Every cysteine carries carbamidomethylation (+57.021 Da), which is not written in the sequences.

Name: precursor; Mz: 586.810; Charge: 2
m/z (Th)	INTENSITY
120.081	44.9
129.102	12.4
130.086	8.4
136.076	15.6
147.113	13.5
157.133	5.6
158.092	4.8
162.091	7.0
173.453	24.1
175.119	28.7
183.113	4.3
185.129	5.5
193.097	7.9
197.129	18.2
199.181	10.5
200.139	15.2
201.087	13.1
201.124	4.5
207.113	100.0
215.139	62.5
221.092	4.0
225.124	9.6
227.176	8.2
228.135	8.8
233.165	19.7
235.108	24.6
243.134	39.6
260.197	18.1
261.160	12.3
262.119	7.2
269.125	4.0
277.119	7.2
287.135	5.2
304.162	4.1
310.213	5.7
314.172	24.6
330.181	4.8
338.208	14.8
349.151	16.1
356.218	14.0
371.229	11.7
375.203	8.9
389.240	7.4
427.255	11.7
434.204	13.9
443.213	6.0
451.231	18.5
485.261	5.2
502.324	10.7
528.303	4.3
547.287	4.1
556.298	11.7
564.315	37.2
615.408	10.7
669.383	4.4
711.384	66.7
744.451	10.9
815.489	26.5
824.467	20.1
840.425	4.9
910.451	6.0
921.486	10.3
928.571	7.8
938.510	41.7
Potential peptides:
  SFNLFIFER | confident
Mods: none
Molecular formula: C57H81N13O14
Share of listed intensity explained: 51%
Bond coverage: 7 of 8
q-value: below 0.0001
Protein match: Uncharacterized protein (HMPREF0397_0060, D5RA25)
Position in protein: 2-10
Stretches of unproven order: S1-F2
Matched peaks:
mz,ion
207.11,a2
711.38,y5
120.08,Imm-F
938.51,y7
564.32,y4
175.12,y1
235.11,b2
824.47,y6
233.17,int LF-CO
451.23,y3
349.15,b3
200.14,int NL-CO
434.20,y3-NH3
261.16,int LF
921.49,y7-NH3
375.20,int FNL
228.14,int NL
262.12,int FN
277.12,int FE
287.14,y2-NH3
158.09,y1-NH3
547.29,y4-NH3
304.16,y2
Apparently also in the isolation window: ELIAELLEIK [z=2] - y1 147.11, b2 243.13, y2 260.20, b3 356.22, y3 389.24, b4 427.26, y4 502.32, b5 556.30, y5 615.41, b6 669.38, y6 744.45, y7 815.49, y8 928.57

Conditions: The biological material was derived from Fusobacterium nucleatum subsp. nucleatum ATCC 23726. Sample conditions: strain: ATCC 23726; material: cells; genome: NZ_CP028109.1. Proteolysis was carried out with trypsin. For these measurements the instrument was Orbitrap Fusion and fragmentation was done by HCD.